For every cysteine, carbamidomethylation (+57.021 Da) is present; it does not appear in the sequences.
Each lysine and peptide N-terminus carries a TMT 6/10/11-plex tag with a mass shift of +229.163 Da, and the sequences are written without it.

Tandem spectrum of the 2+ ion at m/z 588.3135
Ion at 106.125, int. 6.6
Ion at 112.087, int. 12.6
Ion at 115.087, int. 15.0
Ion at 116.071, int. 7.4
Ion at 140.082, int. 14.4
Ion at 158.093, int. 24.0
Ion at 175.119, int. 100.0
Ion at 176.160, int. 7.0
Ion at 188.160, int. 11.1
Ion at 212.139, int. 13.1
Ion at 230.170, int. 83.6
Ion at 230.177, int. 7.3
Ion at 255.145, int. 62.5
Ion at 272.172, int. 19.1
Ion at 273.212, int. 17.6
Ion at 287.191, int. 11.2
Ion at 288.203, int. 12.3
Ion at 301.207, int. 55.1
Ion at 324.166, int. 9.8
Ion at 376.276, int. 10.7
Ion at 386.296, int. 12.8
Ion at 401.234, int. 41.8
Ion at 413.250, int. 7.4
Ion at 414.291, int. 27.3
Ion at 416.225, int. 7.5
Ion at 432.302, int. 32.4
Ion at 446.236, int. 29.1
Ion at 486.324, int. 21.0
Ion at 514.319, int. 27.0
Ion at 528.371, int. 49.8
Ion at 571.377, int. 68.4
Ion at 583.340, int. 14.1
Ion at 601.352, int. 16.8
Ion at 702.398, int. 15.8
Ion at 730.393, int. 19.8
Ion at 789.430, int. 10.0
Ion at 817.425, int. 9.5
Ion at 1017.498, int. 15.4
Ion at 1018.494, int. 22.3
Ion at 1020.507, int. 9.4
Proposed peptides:
1) GNISESSPR | 99%
Theoretical neutral mass: 1174.6145 Da; Bonds covered: 8 of 8; From protein: Nucleoprotein TPR (Mgtor, A1Z8P9); Protein's organism: Drosophila melanogaster; Measured neutral mass: 1174.612 Da
Fragment assignments: 112.09 imm. R-NH3; 158.09 y1-NH3; 175.12 y1; 230.17 cleaved tag; 255.15 y2-NH3; 272.17 y2; 287.19 b1; 401.23 b2; 446.24 y4; 486.32 a3; 514.32 b3; 583.34 b4-H2O; 601.35 b4; 702.40 a5; 730.39 b5; 789.43 a6; 817.43 b6

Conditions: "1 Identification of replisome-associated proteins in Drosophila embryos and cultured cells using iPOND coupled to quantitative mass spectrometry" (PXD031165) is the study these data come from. The sample derives from Drosophila melanogaster. The peptides result from digestion with trypsin. Which fragmentation method? HCD.